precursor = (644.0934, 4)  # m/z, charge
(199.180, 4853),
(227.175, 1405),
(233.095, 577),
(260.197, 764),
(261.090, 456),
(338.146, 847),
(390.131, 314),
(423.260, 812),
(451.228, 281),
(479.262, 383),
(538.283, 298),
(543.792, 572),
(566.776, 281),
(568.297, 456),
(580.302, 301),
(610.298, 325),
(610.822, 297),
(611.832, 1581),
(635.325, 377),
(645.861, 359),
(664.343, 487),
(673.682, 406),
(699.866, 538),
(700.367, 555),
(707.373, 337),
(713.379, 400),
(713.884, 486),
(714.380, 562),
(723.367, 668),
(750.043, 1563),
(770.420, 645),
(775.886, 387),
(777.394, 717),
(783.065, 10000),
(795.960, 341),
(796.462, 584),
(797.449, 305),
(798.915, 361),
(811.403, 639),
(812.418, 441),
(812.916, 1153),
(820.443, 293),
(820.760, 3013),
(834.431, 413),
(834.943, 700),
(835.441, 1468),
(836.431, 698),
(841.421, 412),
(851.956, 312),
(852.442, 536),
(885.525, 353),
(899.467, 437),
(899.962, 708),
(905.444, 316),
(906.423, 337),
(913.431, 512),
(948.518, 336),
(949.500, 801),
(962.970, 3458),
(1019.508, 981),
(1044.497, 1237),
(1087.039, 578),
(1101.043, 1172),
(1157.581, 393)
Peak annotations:
- a2, 199.18
- b2, 227.18
- y2, 260.20
- y3, 423.26
- y4, 538.28
- y18+++, 673.68
- y6, 723.37
- y20+++, 750.04
- y14++, 775.89
- y21+++, 783.07
- y15++, 811.40
- y22+++, 820.76
- b21++, 1157.58
Possible identities:
#1 IIVNDRQLACARIASPEGQDYLK (high)
Modified residues: none
Calculated mass: 2572.3432 Da
Share of listed intensity explained: 45%
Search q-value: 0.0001
Protein: RNA-splicing ligase RtcB homolog (Rtcb, Q99LF4)
Observed mass: 2572.344 Da
Order taken from the database: N4-D5, R6-L8, C10-E17, G18-Q19, L22-K23

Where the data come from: Sample source (organism): Mus musculus. The sample: strain: NRAS-mutated mouse melanoma cells; material: cultured melanoma cells; medium: HAM F-12 with 10% fetal bovine serum; extract: anti-ARAF immunoprecipitation, on-bead tryptic digest. The peptides result from digestion with trypsin. Recorded with HCD fragmentation (instrument: Q Exactive HF-X).